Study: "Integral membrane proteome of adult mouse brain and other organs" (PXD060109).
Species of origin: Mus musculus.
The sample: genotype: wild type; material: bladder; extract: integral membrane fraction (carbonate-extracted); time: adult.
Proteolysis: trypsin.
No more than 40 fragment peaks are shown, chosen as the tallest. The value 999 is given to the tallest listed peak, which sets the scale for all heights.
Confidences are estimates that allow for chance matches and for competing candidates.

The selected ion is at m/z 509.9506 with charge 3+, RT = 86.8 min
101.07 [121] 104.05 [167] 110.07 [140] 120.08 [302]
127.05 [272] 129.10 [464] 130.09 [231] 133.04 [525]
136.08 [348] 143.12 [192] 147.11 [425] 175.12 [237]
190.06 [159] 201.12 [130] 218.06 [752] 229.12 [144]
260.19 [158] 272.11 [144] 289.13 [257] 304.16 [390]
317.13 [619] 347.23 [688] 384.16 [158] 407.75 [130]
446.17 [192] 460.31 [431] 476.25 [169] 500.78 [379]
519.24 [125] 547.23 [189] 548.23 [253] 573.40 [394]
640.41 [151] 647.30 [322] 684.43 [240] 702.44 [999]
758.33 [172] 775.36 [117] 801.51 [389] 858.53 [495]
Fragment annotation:
175.12: y1 +R
304.16: y2 +E
548.23: y4 +ED
647.30: y5 +V
775.36: y6 +Q
640.41: b5
758.33: y6-NH3
143.12: a1
101.07: imm(Q)
Top hit: (cam)-LKEVLLQVEDER
Estimated probability: 35%
Could also be: LK(cam)EVLLQVEDER (confidence 20%); LKE(cam)VLLQVEDER (confidence 15%)
Same sequence; the site is what is uncertain.
Neutral mass: 1526.830 Da